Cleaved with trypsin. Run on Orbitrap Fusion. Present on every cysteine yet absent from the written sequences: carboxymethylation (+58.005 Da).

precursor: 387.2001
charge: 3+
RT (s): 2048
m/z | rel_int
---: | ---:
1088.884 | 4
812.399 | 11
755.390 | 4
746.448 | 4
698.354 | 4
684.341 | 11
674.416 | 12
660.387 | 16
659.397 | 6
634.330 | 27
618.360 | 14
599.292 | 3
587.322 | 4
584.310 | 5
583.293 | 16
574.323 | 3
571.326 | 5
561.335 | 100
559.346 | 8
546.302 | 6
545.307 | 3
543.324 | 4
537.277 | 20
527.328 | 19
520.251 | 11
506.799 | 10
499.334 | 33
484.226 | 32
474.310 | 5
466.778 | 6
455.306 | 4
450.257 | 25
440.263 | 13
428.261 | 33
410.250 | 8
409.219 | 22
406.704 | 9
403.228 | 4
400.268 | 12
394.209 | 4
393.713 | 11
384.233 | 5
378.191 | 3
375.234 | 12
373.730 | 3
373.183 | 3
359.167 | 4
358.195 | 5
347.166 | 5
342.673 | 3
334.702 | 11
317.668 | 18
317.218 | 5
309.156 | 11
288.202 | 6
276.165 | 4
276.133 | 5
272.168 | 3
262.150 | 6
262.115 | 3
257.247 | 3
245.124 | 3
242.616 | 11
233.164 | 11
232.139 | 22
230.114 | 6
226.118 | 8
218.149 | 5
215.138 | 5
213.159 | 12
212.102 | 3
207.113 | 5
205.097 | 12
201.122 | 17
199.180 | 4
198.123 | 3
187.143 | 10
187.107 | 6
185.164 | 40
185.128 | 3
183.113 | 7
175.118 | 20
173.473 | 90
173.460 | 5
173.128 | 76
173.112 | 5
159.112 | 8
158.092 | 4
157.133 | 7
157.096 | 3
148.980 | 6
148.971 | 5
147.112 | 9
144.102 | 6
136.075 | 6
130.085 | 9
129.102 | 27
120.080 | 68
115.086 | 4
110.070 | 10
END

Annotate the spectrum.
110.070	imm(H)
120.080	imm(F)
158.092	y(1)-17
173.128	a(2)
175.118	y(1)
183.113	b(2)-18
201.122	b(2)
212.102	internal GAT-18
230.114	internal GAT
232.139	y(2)
242.616	y(4)(2+)
276.133	internal FGA
342.673	y(6)(2+)
347.166	y(3)
378.191	y(7)(2+)
406.704	y(8)(2+)
409.219	internal ATVH
484.226	y(4)
583.293	y(5)
684.341	y(6)
812.399	y(8)

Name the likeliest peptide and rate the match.
- SLFGATVHDGR | firm, 99%

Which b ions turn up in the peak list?
b2.

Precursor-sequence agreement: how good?
Using the theoretical m/z of 387.2000, one obtains an error of +0.3 ppm.

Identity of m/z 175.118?
It is y(1) at m/z 175.118: the last residue (R), charge 1+.